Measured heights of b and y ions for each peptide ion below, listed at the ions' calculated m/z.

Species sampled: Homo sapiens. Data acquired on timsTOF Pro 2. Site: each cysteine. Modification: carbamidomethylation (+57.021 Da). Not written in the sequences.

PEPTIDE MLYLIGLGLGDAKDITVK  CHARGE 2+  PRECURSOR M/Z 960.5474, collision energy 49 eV
408.1952 | 58 "b3"; 460.3130 | 69 "y4"; 521.2792 | 89 "b4"; 575.3399 | 39 "y5"; 691.3848 | 93 "b6";
703.4349 | 38 "y6"; 774.4720 | 100 "y7"; 804.4688 | 68 "b7"; 861.4903 | 14 "b8"; 889.4989 | 38 "y8";
946.5204 | 39 "y9"; 1059.6045 | 87 "y10"; 1116.6260 | 34 "y11"; 1229.7100 | 30 "y12"; 1286.7314 | 61 "y13";
1399.8156 | 48 "y14"; 1675.9629 | 34 "y16"

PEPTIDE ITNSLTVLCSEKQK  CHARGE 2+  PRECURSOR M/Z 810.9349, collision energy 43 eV
215.1390 | 64 "b2"; 275.1714 | 47 "y2"; 329.1819 | 73 "b3"; 403.2664 | 65 "y3"; 416.2140 | 69 "b4";
529.2980 | 58 "b5"; 532.3090 | 35 "y4"; 619.3409 | 58 "y5"; 630.3457 | 52 "b6"; 729.4141 | 59 "b7";
779.3716 | 57 "y6"; 842.4982 | 45 "b8"; 892.4557 | 50 "y7"; 991.5241 | 35 "y8"; 1002.5289 | 7 "b9";
1092.5718 | 100 "y9"; 1205.6559 | 34 "y10"; 1218.6035 | 56 "b11"; 1292.6879 | 43 "y11"; 1346.6985 | 23 "b12";
1406.7308 | 53 "y12"; 1474.7570 | 37 "b13"

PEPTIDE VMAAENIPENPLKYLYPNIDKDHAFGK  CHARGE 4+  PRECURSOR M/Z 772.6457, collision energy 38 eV
231.1162 | 47 "b2"; 302.1533 | 52 "b3"; 351.2027 | 83 "y3"; 373.1904 | 41 "b4"; 459.2274 | 38 "y8^2+";
502.2330 | 70 "b5"; 515.7695 | 66 "y9^2+"; 559.2987 | 31 "y5"; 616.2759 | 25 "b6"; 621.3173 | 100 "y11^2+";
674.3256 | 93 "y6"; 702.8489 | 64 "y12^2+"; 704.3687 | 48 "b13^2+"; 729.3600 | 47 "b7"; 759.3910 | 35 "y13^2+";
802.4206 | 73 "y7"; 840.9227 | 29 "y14^2+"; 842.4424 | 22 "b15^2+"; 904.9702 | 38 "y15^2+"; 917.4476 | 71 "y8";
923.9741 | 39 "b16^2+"; 961.5121 | 14 "y16^2+"; 1010.0386 | 59 "y17^2+"; 1030.5316 | 59 "y9"; 1067.0601 | 37 "y18^2+";
1069.4983 | 20 "b10"; 1131.5813 | 34 "y19^2+"; 1144.5746 | 36 "y10"; 1180.1077 | 63 "y20^2+"; 1241.6273 | 38 "y11";
1293.6711 | 31 "y22^2+"; 1404.6907 | 26 "y12"; 1407.7301 | 22 "b13"

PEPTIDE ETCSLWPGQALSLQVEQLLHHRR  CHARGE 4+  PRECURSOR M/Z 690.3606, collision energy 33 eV
478.1602 | 43 "b4"; 544.8073 | 51 "y8^2+"; 591.2443 | 25 "b5"; 594.3414 | 87 "y9^2+"; 658.3707 | 85 "y10^2+";
714.9128 | 88 "y11^2+"; 718.4219 | 55 "y5"; 758.4288 | 74 "y12^2+"; 777.3236 | 74 "b6"; 814.9708 | 36 "y13^2+";
850.4894 | 100 "y14^2+"; 914.5187 | 67 "y15^2+"; 931.3978 | 32 "b8"; 943.0294 | 81 "y16^2+"; 991.5558 | 85 "y17^2+";
1130.4935 | 54 "b10"; 1141.1375 | 69 "y19^2+"